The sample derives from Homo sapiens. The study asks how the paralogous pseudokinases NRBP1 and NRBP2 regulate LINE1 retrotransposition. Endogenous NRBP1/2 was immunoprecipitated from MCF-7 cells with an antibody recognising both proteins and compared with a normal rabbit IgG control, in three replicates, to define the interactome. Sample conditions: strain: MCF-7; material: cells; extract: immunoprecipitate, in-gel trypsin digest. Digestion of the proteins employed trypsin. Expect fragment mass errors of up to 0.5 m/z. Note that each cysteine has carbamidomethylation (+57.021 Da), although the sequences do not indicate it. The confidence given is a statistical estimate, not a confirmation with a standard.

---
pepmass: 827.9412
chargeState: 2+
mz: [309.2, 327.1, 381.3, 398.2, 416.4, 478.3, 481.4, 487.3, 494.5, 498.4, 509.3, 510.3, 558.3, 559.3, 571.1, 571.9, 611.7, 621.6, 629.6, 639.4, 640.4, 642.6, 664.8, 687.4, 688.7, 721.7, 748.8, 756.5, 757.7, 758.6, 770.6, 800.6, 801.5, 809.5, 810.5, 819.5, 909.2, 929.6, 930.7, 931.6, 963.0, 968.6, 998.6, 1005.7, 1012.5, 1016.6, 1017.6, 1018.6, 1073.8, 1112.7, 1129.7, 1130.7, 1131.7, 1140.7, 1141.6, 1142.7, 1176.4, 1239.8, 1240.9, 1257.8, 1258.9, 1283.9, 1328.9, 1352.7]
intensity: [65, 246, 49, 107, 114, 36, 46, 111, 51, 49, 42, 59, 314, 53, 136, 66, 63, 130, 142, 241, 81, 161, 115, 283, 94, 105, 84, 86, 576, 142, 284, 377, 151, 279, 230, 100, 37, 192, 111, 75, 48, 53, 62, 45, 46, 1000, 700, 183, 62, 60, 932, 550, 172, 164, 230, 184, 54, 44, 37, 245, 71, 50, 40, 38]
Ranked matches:
1. [Delta:H(2)C(2)]-DANAKLSELEAALQR - 80%
Observed mass: 1653.868 Da
Matched peaks: 309.2 is b3-H2O; 327.1 is b3; 381.3 is b4-NH3; 398.2 is b4; 416.4 is y3; 487.3 is y4; 498.4 is a5; 509.3 is b5-NH3; 558.3 is y5; 559.3 is y5+i; 629.6 is y11^2; 639.4 is b6; 640.4 is b6+i; 687.4 is y6; 757.7 is y14^2; 800.6 is y7; 801.5 is y7+i; 929.6 is y8; 930.7 is y8+i; 968.6 is b9; 998.6 is y9-H2O; 1016.6 is y9; 1017.6 is y9+i; 1112.7 is y10-NH3; 1129.7 is y10; 1130.7 is y10+i; 1257.8 is y11; 1258.9 is y11+i; 1328.9 is y12; 1352.7 is b13